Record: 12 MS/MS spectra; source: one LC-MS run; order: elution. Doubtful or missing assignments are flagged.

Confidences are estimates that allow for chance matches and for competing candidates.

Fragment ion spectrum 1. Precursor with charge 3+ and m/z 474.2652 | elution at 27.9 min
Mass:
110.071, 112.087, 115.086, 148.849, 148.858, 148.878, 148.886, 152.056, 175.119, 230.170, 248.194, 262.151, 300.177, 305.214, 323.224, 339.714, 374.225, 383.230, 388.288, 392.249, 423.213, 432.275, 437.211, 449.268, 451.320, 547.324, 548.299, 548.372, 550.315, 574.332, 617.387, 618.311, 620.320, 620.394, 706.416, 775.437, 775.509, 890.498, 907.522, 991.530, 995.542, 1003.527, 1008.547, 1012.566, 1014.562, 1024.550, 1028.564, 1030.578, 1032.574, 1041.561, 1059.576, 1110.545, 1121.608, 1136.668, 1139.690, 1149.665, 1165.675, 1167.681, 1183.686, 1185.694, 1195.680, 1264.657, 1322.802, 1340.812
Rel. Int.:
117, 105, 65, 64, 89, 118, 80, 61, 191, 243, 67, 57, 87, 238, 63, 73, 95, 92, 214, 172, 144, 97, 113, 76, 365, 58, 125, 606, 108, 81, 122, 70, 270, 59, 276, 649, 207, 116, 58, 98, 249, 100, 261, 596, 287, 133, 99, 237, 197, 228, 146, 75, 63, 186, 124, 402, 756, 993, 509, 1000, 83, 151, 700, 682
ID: [TMTpro]-SGTRS[Phospho]PK[TMTpro] (confidence 98%)
Calculated mass: 1419.7732 Da
Order not shown by the fragments: none
What each peak is: 112.09 imm(R-17), 305.21 intact tag, 392.25 b1, 437.21 b5(2+), 449.27 b2, 451.32 y1, 548.37 y2, 550.32 b3, 706.42 b4, 775.44 b5-98

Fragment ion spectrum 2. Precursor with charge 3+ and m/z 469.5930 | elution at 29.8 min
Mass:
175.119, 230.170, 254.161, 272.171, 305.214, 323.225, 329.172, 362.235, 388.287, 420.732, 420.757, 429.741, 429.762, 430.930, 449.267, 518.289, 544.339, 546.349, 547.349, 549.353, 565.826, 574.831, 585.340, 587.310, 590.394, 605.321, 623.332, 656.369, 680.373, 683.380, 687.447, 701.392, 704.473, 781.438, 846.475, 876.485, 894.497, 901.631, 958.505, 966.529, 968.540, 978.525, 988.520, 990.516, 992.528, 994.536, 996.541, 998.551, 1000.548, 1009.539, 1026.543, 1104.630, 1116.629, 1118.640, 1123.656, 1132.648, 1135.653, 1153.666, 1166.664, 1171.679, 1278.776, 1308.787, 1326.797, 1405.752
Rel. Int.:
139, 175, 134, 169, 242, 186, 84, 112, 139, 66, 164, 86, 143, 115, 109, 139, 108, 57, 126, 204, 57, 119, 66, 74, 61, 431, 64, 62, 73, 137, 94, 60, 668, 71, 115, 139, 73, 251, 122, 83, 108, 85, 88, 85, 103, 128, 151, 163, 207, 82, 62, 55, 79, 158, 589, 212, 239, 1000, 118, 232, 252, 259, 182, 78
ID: [TMTpro]-GSSS[Phospho]PRK[TMTpro] (confidence 90%) / [TMTpro]-GSS[Phospho]SPRK[TMTpro] (confidence 5%)
Calculated mass: 1405.7576 Da
Order not shown by the fragments: S3-S4, P5-K7
What each peak is for the first candidate: 305.21 intact tag, 362.24 b1, 429.74 b6-98(2+), 449.27 b2, 518.29 b3-18, 590.39 y2-17, 605.32 b4-98, 687.45 y3-17, 704.47 y3, 958.51 y5

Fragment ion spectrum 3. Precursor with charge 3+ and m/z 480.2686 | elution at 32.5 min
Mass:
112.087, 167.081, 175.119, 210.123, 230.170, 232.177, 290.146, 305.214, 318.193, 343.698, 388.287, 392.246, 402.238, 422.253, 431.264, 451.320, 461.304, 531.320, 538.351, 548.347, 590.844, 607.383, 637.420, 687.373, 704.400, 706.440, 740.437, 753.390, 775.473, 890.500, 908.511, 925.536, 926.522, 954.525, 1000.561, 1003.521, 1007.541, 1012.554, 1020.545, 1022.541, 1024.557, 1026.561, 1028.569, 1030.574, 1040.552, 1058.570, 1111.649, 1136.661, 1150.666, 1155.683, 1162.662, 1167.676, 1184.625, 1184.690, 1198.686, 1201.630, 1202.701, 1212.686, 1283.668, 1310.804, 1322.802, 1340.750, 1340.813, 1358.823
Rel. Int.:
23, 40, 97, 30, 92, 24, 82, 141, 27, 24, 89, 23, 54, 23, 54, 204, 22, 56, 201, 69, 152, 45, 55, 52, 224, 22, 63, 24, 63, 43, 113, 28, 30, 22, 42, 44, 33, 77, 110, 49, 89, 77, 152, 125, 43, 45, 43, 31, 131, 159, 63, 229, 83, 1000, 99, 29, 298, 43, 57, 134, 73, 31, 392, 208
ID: [TMTpro]-SRSS[Phospho]VSK[TMTpro] (confidence 90%) / [TMTpro]-SRS[Phospho]SVSK[TMTpro] (confidence 5%)
Calculated mass: 1437.7838 Da
Order not shown by the fragments: none
What each peak is for the first candidate: 112.09 imm(R-17), 305.21 intact tag, 318.19 b3(2+), 392.25 b1, 402.24 b5-98(2+), 451.32 y1, 531.32 b2-17, 538.35 y2, 548.35 b2, 607.38 a3, 637.42 y3, 704.40 b4-98, 706.44 y4-98, 890.50 b6-98

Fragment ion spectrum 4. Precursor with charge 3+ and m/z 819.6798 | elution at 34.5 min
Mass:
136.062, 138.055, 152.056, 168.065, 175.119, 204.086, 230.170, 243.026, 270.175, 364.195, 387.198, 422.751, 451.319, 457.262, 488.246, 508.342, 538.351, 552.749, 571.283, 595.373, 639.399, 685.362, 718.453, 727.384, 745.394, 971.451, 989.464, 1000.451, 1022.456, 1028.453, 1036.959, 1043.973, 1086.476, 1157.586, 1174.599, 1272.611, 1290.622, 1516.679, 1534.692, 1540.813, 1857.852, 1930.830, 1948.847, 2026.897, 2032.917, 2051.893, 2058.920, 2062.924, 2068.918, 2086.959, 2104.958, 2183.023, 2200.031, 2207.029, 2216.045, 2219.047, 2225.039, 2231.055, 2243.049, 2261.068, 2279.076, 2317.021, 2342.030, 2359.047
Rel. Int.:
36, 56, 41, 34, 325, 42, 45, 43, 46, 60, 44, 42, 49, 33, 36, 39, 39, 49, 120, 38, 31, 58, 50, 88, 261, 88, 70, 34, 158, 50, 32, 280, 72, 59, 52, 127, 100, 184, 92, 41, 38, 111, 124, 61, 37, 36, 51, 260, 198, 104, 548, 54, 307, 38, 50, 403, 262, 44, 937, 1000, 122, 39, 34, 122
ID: [TMTpro]-ASVRGS[Phospho]SEDDEDT[Phospho]RTPDR (confidence 55%) / [TMTpro]-ASVRGS[Phospho]S[Phospho]EDDEDTRTPDR (confidence 15%) / [TMTpro]-ASVRGS[Phospho]SEDDEDTRT[Phospho]PDR (confidence 10%)
What each peak is for the first candidate: 175.12 y1, 364.20 y6-98(2+), 387.20 y3, 422.75 b6-98(2+), 488.25 y4, 718.45 b4, 727.38 y6-98, 971.45 y8-98, 1086.48 y9-98, 1290.62 b10-98, 1534.69 b12-98

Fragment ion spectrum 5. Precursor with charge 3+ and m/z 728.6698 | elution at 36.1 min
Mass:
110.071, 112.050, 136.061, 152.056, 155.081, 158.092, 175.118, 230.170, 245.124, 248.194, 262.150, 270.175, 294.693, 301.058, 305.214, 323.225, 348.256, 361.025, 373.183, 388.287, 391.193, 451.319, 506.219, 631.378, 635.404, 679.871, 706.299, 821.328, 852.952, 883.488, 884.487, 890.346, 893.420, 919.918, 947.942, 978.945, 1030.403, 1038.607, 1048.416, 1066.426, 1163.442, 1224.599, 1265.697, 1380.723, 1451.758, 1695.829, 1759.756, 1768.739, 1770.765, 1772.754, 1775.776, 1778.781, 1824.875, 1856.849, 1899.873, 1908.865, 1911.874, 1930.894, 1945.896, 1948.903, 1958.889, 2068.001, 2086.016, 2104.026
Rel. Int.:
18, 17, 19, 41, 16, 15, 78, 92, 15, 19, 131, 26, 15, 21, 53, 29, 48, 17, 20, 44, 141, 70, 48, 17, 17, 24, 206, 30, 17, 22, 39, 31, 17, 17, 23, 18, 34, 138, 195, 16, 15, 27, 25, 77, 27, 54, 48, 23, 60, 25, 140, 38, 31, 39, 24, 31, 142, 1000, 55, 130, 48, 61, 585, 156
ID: [TMTpro]-GK[TMTpro]EDSAS[Phospho]DAEDESR (confidence 80%) / [TMTpro]-GK[TMTpro]EDS[Phospho]ASDAEDESR (confidence 20%)
What each peak is for the first candidate: 158.09 y1-17, 175.12 y1, 245.12 y2-17, 262.15 y2, 305.21 intact tag, 373.18 y3-18, 391.19 y3, 506.22 y4, 706.30 y6, 821.33 y7, 890.35 y8-98, 1038.61 b4, 1048.42 y10-98, 1163.44 y11-98, 1265.70 b7-98, 1380.72 b8-98, 1451.76 b9-98, 1695.83 b11-98, 1824.88 b12-98

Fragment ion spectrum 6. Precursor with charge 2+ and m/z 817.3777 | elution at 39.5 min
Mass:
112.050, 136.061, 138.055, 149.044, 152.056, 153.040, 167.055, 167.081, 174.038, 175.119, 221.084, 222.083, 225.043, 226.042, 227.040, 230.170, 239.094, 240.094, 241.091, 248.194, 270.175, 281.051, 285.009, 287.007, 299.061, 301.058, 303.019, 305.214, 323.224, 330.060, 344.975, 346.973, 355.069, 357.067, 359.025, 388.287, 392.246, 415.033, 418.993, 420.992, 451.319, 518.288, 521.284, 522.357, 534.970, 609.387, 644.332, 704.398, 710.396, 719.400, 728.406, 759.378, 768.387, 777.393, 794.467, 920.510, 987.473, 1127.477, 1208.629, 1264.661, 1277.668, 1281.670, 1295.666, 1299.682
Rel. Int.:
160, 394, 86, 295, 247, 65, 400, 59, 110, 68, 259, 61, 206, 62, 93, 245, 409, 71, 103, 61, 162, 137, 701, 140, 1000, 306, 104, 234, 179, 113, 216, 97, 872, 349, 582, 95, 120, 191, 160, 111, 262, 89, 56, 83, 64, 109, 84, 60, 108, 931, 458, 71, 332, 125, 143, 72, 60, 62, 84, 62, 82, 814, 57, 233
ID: [TMTpro]-SGS[Phospho]GS[Phospho]GGASAK[TMTpro] (confidence 85%)
Calculated mass: 1632.7407 Da
Order not shown by the fragments: G2-S5, G6-A8
What each peak is: 305.21 intact tag, 392.25 b1, 451.32 y1, 518.29 b3-98, 522.36 y2, 609.39 y3, 768.39 precursor-98(2+), 794.47 y6, 920.51 y8-98

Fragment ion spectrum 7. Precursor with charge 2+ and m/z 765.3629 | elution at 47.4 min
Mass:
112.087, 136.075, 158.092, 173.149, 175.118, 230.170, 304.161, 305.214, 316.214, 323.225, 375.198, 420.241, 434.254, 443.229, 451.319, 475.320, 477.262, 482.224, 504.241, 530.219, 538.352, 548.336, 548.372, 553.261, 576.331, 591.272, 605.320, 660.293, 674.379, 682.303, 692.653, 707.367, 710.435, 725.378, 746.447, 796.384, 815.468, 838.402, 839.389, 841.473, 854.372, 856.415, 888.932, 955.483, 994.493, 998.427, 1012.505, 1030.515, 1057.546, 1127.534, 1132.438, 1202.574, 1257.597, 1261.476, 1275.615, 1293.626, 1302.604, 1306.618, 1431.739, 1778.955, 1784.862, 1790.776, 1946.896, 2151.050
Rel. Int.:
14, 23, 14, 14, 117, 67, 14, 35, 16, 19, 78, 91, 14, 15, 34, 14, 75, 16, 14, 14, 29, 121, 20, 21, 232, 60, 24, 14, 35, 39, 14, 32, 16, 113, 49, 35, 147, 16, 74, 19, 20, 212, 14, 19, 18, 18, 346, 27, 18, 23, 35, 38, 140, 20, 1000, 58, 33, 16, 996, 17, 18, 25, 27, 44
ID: [TMTpro]-DGVPVS[Phospho]SEAER (confidence 98%)
Calculated mass: 1528.7095 Da
Order not shown by the fragments: P4-S6
What each peak is: 112.09 imm(R-17), 158.09 y1-17, 175.12 y1, 304.16 y2, 305.21 intact tag, 375.20 y3, 420.24 b1, 477.26 b2, 504.24 y4, 548.34 a3, 576.33 b3, 591.27 y5, 660.29 y6-98, 841.47 b6-98, 856.42 y8-98, 955.48 y9-98, 1012.51 y10-98, 1057.55 b8-98

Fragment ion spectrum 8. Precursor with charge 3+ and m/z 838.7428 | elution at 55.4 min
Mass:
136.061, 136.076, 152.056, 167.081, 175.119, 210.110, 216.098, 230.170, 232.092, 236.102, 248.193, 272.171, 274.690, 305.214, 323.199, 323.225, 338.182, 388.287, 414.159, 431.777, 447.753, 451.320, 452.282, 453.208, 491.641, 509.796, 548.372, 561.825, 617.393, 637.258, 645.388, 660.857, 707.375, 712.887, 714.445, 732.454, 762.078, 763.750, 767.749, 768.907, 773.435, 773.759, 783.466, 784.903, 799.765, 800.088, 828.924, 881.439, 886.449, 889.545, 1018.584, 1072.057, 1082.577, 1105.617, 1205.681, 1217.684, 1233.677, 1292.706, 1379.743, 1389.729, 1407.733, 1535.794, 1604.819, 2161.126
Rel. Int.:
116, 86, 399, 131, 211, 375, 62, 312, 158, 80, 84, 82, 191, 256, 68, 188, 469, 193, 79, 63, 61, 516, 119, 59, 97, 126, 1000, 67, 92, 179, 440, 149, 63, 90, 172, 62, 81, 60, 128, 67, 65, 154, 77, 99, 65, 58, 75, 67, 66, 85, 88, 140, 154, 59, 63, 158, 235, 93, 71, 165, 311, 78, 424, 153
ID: [TMTpro]-RETVVESQSSQS[Phospho]PS[Phospho]PK[TMTpro] (confidence 99%)
Calculated mass: 2513.2061 Da
Order not shown by the fragments: R1-V5, S12-S14
What each peak is: 274.69 y2(2+), 305.21 intact tag, 451.32 y1, 509.80 b6(2+), 548.37 y2, 617.39 y3-98, 660.86 b9(2+), 714.45 y4-98, 881.44 y5-98, 889.55 b5, 1018.58 b6, 1105.62 b7, 1205.68 a8, 1233.68 b8, 1379.74 a10, 1389.73 b10-18, 1407.73 b10, 1535.79 b11, 1604.82 b12-98

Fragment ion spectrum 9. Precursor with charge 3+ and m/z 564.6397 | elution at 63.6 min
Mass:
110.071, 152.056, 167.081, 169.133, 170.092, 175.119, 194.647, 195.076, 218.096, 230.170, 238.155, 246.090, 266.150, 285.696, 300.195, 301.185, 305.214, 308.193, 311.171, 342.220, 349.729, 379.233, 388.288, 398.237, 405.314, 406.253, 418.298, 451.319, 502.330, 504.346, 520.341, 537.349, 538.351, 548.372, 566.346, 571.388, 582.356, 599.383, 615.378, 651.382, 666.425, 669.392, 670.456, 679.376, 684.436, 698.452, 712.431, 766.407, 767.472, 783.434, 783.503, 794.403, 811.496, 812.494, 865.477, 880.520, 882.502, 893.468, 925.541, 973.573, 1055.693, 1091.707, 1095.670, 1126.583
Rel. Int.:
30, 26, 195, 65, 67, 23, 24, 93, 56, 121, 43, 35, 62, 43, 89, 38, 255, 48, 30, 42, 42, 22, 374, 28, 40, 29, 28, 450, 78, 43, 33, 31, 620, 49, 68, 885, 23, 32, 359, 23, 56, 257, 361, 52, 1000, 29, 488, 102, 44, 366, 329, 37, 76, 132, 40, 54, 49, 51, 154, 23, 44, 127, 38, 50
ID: [Acetyl]-AK[TMTpro]S[Phospho]PVNMSK[TMTpro] (confidence 99%)
Calculated mass: 1690.8974 Da
Order not shown by the fragments: A1-P4
What each peak is: 305.21 intact tag, 308.19 b3-98(2+), 311.17 internal PVN, 406.25 b5-98(2+), 451.32 y1, 520.34 y2-18, 538.35 y2, 615.38 b3-98, 651.38 y3-18, 669.39 y3, 712.43 b4-98, 766.41 y4-17, 783.43 y4, 811.50 b5-98, 865.48 y5-17, 882.50 y5, 925.54 b6-98

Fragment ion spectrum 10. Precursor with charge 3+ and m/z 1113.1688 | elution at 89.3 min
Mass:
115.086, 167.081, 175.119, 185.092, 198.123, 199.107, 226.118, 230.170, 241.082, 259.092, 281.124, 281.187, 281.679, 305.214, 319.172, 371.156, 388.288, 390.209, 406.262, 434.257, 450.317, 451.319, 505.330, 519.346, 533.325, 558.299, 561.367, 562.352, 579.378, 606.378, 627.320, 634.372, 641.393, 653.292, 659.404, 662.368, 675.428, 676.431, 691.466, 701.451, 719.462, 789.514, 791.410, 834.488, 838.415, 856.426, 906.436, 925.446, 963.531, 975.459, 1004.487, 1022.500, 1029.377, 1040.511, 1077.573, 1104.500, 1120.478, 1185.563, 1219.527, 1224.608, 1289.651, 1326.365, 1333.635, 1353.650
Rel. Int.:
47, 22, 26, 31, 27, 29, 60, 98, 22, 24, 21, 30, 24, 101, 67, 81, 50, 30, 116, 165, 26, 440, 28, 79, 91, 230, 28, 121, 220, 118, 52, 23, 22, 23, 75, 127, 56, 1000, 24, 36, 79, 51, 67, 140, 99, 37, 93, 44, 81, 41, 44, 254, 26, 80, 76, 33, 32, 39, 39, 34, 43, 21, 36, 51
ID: [TMTpro]-TISIDENM[Oxidation]EPSPTGDFYPSPNS[Phospho]PAAGSR (confidence 85%) / [TMTpro]-TISIDENM[Oxidation]EPSPTGDFYPS[Phospho]PNSPAAGSR (confidence 15%)
Calculated mass: 3336.4818 Da
Order not shown by the fragments: P10-Y17, P18-S22, P23-A24, G26-S27
What each peak is for the first candidate: 175.12 y1, 305.21 intact tag, 319.17 y3, 371.16 internal PTGD, 390.21 y4, 406.26 b1, 519.35 b2, 558.30 y6, 606.38 b3, 627.32 y7-98, 691.47 a4, 701.45 b4-18, 719.46 b4, 834.49 b5, 838.42 y9-98, 925.45 y10-98, 963.53 b6, 1022.50 y11-98, 1077.57 b7, 1120.48 y11, 1185.56 y12-98, 1224.61 b8, 1289.65 b9-64, 1353.65 b9

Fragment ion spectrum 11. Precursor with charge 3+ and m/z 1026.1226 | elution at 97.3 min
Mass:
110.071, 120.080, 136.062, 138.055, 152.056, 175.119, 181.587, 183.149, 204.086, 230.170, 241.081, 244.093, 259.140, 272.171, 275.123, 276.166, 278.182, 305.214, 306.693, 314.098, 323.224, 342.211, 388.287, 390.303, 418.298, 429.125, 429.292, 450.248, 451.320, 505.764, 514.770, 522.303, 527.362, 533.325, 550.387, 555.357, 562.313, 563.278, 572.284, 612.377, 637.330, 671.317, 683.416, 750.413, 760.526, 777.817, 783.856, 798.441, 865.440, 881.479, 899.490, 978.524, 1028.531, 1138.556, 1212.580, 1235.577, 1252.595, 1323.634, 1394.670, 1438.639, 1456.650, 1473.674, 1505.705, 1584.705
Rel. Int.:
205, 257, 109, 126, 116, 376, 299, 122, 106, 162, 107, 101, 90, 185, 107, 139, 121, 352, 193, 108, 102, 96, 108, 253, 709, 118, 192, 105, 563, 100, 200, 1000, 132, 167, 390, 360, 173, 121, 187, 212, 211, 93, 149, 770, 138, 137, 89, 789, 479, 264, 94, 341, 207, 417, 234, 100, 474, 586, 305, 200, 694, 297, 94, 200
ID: [TMTpro]-LHGADTEDS[Phospho]EDQAANC[Carbamidomethyl]LDLDFVTR (confidence 99%)
Calculated mass: 3075.3453 Da
Order not shown by the fragments: S9-D11, F21-V22
What each peak is: 110.07 imm(H), 120.08 imm(F), 175.12 y1, 244.09 internal DQ, 259.14 y2-17, 276.17 y2, 278.18 b2(2+), 305.21 intact tag, 306.69 b3(2+), 342.21 b4(2+), 390.30 a1, 418.30 b1, 450.25 b6(2+), 505.76 b7-18(2+), 514.77 b7(2+), 522.30 y4, 527.36 a2, 555.36 b2, 563.28 b8-18(2+), 572.28 b8(2+), 612.38 b3, 637.33 y5, 671.32 b10-98(2+), 683.42 b4, 750.41 y6, 777.82 b11(2+), 798.44 b5, 865.44 y7, 881.48 b6-18, 899.49 b6, 978.52 y8, 1028.53 b7, 1138.56 y9, 1212.58 b9-98, 1235.58 y10-17, 1252.60 y10, 1323.63 y11, 1394.67 y12, 1456.65 b11-98, 1505.71 y13-17, 1584.71 b12-98

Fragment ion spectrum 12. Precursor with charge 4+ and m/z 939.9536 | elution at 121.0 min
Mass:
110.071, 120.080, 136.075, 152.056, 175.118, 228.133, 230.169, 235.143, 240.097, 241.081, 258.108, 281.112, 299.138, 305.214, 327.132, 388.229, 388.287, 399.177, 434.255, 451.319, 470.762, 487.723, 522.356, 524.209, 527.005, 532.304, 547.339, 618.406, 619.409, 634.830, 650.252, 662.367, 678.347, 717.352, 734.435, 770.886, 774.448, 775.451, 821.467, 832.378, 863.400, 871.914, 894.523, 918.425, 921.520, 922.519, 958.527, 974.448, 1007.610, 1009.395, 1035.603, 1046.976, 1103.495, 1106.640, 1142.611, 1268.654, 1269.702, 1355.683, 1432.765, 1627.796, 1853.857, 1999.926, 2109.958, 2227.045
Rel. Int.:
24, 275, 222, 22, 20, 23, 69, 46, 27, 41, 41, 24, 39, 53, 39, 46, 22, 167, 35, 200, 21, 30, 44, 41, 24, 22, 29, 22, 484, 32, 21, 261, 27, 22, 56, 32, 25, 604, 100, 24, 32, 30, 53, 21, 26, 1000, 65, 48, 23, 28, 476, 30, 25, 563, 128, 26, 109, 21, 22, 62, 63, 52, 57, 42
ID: [TMTpro]-ELDLFLAYYVQEQDSGQSGS[Phospho]PSHSDPAK[TMTpro] (confidence 98%)
Calculated mass: 3755.7853 Da
Order not shown by the fragments: V10-S20, P21-S22
What each peak is: 110.07 imm(H), 120.08 imm(F), 136.08 imm(Y), 228.13 internal VQ, 240.10 internal QE-18, 258.11 internal QE, 299.14 internal YY-28, 305.21 intact tag, 327.13 internal YY, 434.26 b1, 451.32 y1, 470.76 y6-18(2+), 522.36 y2, 524.21 internal PSHSD, 547.34 b2, 619.41 y3, 634.83 y10-98(2+), 662.37 b3, 678.35 y11-98(2+), 734.44 y4, 770.89 y13-98(2+), 775.45 b4, 821.47 y5, 871.91 y15-98(2+), 894.52 a5, 922.52 b5, 958.53 y6, 1007.61 a6, 1035.60 b6, 1106.64 b7, 1142.61 y8, 1268.65 y10-98, 1269.70 b8, 1355.68 y11-98, 1432.77 b9, 1627.80 y14-98, 1999.93 y17-98, 2227.05 y19-98

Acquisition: Biological source: Mus musculus. The sample: material: chondrocytes; extract: phosphopeptide enriched (Fe-NTA); fraction: 12. enzyme=trypsin. Mass spectrometer: Orbitrap Fusion Lumos.